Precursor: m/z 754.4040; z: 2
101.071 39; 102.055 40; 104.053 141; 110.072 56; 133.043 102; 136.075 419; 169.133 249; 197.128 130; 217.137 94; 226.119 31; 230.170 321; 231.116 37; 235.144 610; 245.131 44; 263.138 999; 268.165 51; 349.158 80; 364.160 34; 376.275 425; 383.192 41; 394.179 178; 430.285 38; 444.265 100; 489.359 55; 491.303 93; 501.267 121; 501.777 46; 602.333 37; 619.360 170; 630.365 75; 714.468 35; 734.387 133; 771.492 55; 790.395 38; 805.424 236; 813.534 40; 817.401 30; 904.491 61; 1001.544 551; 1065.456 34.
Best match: YVMLPVADQDK[+229.1629] - almost certain, 99%
Mods: a TMT 6/10/11-plex tag on K11; Elemental formula: C65[13C]4H111N14[15N]O20S; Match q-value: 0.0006; Order not fixed by the main ion series: Y1-V2
Annotated peaks:
263.138 b(2)
235.144 a(2)
1001.544 y(7)
376.275 y(1)
136.075 imm Y
230.170 whole tag
169.133 int. PV-CO
805.424 y(5)
394.179 b(3)
619.360 y(3)
104.053 imm M
734.387 y(4)
197.128 int. PV
491.303 y(2)
904.491 y(6)
268.165 int. PVA
245.131 b(2)-H2O
383.192 int. PVAD
101.071 imm Q
602.333 y(3)-NH3
231.116 int. VM

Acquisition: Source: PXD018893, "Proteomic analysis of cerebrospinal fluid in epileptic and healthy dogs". The sample was obtained from Canis lupus familiaris. Conditions of this sample: material: cerebrospinal fluid. Peptides were produced with trypsin as the protease. MS used: Q Exactive Plus.